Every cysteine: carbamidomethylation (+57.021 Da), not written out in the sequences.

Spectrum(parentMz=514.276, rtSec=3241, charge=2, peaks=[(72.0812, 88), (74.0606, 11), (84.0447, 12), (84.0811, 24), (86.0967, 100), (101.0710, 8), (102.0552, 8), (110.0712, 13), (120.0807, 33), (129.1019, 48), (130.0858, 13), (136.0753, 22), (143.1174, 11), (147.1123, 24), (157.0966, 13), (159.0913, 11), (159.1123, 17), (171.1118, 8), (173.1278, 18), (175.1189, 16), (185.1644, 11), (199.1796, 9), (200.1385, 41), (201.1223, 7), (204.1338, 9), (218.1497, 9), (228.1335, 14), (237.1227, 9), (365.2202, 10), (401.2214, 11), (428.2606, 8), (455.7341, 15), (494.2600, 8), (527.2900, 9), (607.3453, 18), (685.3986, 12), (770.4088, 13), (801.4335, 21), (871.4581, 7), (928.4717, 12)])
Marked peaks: y1 (147.1123), y2 (218.1497), y3 (365.2202), y4 (494.2600), y5 (607.3453), y6 (770.4088), y7 (871.4581), y8 (928.4717), b2 (157.0966), y1-NH3 (130.0858), y2-H2O (200.1385), y2-NH3 (201.1223), y8-H2O++ (455.7341), a2 (129.1019), V immonium (72.0812), T immonium (74.0606), E-H2O immonium (84.0447), K-NH3 immonium (84.0811), L/I immonium (86.0967), E immonium (102.0552), F immonium (120.0807), Y immonium (136.0753)
Proposed peptide: VGTYLEFAK, probability 99%
Molecular formula: C49H74N10O14 | Theoretical neutral mass: 1026.5386 Da | Matched intensity: 71% | Neutral mass: 1026.537 Da | Order not fixed by the main ion series: none

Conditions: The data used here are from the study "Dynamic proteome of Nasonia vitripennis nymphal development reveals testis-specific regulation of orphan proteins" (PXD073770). Sample organism: Nasonia vitripennis. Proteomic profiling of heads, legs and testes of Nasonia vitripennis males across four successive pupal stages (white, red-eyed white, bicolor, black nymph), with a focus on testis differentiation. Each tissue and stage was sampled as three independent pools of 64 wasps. The digestion used trypsin. Instrument | Q Exactive HF.